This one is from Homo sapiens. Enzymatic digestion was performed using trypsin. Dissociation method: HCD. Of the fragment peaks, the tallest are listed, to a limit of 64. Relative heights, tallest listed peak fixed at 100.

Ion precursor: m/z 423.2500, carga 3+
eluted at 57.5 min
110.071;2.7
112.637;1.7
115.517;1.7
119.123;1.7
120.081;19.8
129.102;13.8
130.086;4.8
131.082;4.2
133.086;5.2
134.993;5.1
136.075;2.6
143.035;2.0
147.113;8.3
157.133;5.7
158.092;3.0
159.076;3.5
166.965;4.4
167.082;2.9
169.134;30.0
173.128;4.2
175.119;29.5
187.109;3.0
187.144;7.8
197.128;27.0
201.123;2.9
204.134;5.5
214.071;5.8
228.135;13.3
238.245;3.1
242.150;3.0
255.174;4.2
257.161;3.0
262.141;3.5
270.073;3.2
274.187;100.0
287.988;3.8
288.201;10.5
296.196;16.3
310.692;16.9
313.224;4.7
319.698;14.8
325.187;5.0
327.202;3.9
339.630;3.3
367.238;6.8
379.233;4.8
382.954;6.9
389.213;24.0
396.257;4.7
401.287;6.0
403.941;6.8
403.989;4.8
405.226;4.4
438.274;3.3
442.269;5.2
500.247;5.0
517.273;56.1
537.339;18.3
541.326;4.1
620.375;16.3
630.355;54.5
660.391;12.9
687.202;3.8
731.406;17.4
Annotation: 175.119: y1 +R, 274.187: y2 +V, 389.213: y3 +D, 517.273: y4 +Q, 630.355: y5 +L, 731.406: y6 +T, 197.128: b2 +PV, 296.196: b3 +V, 537.339: b5 +QI, 158.092: y1-NH3, 257.161: y2-NH3, 500.247: y4-NH3, 620.375: b6-H2O, 169.134: a2, 228.135: int VQ, 242.150: int QI, 327.202: int VVQ, 442.269: int VQIT
Candidates:
- PVVQITLQDVR (99%)
Calculated monoisotopic mass: 1266.7296 Da; Error: -1.1 ppm; Matched intensity: 62%; Cleavages seen: 8 of 10; Protein match: Protein FAN (NSMAF, Q92636); Taxon: Homo sapiens; Neutral mass: 1266.728 Da; Residues whose order the peaks leave open: P1-V2, Q4-I5